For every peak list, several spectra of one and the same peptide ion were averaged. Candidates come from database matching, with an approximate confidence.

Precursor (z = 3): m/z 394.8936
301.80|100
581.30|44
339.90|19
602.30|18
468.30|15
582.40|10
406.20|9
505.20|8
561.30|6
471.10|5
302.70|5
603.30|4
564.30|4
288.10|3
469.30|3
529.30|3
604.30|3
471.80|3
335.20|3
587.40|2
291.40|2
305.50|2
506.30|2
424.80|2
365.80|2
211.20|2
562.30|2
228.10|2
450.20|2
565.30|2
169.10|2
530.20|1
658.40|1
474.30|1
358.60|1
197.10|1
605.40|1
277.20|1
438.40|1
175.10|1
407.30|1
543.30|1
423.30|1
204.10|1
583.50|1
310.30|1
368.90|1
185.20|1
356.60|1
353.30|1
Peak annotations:
335.20  y2 +C[+57.0215]R
406.20  y3 +A
505.20  y4 +V
602.30  y5 +P
301.80  y5²⁺
468.30  b4
581.30  b5 +I
291.40  b5²⁺
339.90  b6²⁺ +P
564.30  b5-NH3
407.30  y3 M+1
469.30  b4 M+1
506.30  y4 M+1
565.30  b5-NH3 M+1
582.40  b5 M+1
603.30  y5 M+1
Matches:
1) KLPEIPVAC[+57.0215]R, confident, 99%
Monoisotopic mass: 1181.6591 Da | Backbone bonds with an ion: 5 of 9 | Protein match: Methionine synthase (metH, P13009) | Species: Escherichia coli | Order taken from the database: K1-E4, C9-R10

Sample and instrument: Species sampled: Escherichia coli. Fragmentation used: CID. Fragments were measured at unit resolution, so match them within 0.5 m/z.